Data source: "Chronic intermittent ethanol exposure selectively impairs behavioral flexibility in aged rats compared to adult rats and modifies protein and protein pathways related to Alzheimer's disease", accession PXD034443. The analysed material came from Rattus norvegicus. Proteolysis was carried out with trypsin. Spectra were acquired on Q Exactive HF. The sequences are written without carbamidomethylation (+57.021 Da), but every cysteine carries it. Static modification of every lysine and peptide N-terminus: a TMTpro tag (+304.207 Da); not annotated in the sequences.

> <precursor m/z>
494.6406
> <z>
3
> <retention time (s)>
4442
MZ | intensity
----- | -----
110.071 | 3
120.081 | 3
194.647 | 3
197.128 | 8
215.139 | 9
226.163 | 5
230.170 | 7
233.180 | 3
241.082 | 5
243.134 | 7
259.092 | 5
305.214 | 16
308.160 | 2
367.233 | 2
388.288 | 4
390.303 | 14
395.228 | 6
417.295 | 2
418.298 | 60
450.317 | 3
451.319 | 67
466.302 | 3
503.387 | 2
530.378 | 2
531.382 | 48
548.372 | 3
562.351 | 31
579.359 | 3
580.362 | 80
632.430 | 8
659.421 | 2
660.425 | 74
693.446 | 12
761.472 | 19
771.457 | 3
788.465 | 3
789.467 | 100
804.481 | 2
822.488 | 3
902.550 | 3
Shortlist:
#1 ILEEIEK | 55%
#2 LLEEIEK | 20%
#3 ILEELEK | 20%
Precursor neutral mass: 1480.900 Da
Labelled peaks for the leading candidate:
215.139 internal LE-CO
226.163 y1(2+)
241.082 internal EE-H2O
243.134 internal LE
259.092 internal EE
305.214 intact tag
390.303 a1
418.298 b1
451.319 y1
503.387 a2
531.382 b2
562.351 y2-H2O
580.362 y2
632.430 a3
660.425 b3
693.446 y3
761.472 a4
771.457 b4-H2O
789.467 b4
804.481 y4-H2O
822.488 y4
902.550 b5